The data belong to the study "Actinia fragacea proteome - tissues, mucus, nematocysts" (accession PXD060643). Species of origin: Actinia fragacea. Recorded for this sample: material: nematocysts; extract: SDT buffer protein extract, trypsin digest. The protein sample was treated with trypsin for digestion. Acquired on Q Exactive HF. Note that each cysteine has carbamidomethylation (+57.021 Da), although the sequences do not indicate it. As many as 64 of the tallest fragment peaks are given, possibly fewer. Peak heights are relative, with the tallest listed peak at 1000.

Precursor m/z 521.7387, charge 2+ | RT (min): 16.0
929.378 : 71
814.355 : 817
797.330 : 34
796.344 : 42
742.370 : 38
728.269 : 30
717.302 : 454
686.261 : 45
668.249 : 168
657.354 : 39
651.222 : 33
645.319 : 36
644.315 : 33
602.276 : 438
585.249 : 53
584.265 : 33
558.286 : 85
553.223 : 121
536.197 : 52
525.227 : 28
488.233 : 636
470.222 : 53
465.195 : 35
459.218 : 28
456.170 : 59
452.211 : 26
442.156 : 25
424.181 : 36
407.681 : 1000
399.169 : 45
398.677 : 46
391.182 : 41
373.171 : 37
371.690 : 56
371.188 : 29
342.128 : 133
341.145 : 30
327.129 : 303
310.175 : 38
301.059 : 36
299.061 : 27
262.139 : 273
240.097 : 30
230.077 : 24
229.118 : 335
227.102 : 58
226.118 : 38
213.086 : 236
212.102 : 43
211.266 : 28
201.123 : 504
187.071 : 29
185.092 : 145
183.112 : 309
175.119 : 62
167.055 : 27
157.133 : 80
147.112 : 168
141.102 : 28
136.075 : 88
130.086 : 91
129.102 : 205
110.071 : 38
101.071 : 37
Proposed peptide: LDPDNPEDK
Confidence in the match: 99%
Formula: C43H67N11O19 | Explained intensity: 82% | Cleavages seen: 8 of 8 | Precursor neutral mass: 1041.463 Da | Stretches of unproven order: none
Interpreted peaks:
929.378 : 71 [y8]
814.355 : 817 [y7]
797.330 : 34 [y7-NH3]
796.344 : 42 [y7-H2O]
742.370 : 38 [unassigned]
728.269 : 30 [unassigned]
717.302 : 454 [y6]
686.261 : 45 [unassigned]
668.249 : 168 [internal PDNPED]
657.354 : 39 [unassigned]
651.222 : 33 [unassigned]
645.319 : 36 [unassigned]
644.315 : 33 [unassigned]
602.276 : 438 [y5]
585.249 : 53 [y5-NH3]
584.265 : 33 [y5-H2O]
558.286 : 85 [unassigned]
553.223 : 121 [internal PDNPE]
536.197 : 52 [unassigned]
525.227 : 28 [unassigned]
488.233 : 636 [y4]
470.222 : 53 [y4-H2O]
465.195 : 35 [y8^2+]
459.218 : 28 [unassigned]
456.170 : 59 [internal DNPE]
452.211 : 26 [unassigned]
442.156 : 25 [internal DPDN]
424.181 : 36 [internal PDNP]
407.681 : 1000 [y7^2+]
399.169 : 45 [y7-NH3^2+]
398.677 : 46 [y7-H2O^2+]
391.182 : 41 [y3]
373.171 : 37 [y3-H2O]
371.690 : 56 [unassigned]
371.188 : 29 [unassigned]
342.128 : 133 [internal PED]
341.145 : 30 [internal NPE]
327.129 : 303 [internal PDN]
310.175 : 38 [unassigned]
301.059 : 36 [unassigned]
299.061 : 27 [unassigned]
262.139 : 273 [y2]
240.097 : 30 [unassigned]
230.077 : 24 [internal DN]
229.118 : 335 [b2]
227.102 : 58 [internal PE]
226.118 : 38 [unassigned]
213.086 : 236 [internal DP]
212.102 : 43 [internal NP]
211.266 : 28 [unassigned]
201.123 : 504 [a2]
187.071 : 29 [unassigned]
185.092 : 145 [internal DP-CO]
183.112 : 309 [unassigned]
175.119 : 62 [unassigned]
167.055 : 27 [unassigned]
157.133 : 80 [unassigned]
147.112 : 168 [y1]
141.102 : 28 [unassigned]
136.075 : 88 [unassigned]
130.086 : 91 [y1-NH3]
129.102 : 205 [y1-H2O]
110.071 : 38 [unassigned]
101.071 : 37 [unassigned]